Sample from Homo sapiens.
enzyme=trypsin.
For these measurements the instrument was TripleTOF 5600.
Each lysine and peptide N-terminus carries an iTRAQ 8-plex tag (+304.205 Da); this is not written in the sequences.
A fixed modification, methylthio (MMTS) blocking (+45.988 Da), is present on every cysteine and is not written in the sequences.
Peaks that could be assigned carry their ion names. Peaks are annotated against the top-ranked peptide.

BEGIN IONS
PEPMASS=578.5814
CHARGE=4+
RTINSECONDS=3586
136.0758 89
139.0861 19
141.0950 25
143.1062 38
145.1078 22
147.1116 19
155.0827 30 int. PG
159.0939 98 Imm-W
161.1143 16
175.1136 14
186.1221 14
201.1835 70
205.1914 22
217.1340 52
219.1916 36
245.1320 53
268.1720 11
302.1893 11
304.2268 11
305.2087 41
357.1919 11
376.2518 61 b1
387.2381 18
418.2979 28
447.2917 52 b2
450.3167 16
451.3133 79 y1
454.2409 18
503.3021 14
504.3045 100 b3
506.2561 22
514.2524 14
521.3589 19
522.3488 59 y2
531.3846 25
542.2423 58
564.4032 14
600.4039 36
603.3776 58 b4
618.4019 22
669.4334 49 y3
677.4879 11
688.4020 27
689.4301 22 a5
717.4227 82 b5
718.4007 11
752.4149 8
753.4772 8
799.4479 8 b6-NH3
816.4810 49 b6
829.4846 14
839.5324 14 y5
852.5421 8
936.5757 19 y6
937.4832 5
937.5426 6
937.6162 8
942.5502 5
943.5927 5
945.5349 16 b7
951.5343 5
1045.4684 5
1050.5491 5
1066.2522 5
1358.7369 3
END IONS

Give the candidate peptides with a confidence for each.
AAGVNVEPFWPGLFAK
Confidence: very strong

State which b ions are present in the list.
b1, b2, b3, b4, b5, b6 and b7.

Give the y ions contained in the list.
y1, y2, y3, y5 and y6.

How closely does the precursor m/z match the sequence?
We calculate m/z 578.5819, so the error is -0.9 ppm.

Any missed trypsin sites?
No missed sites.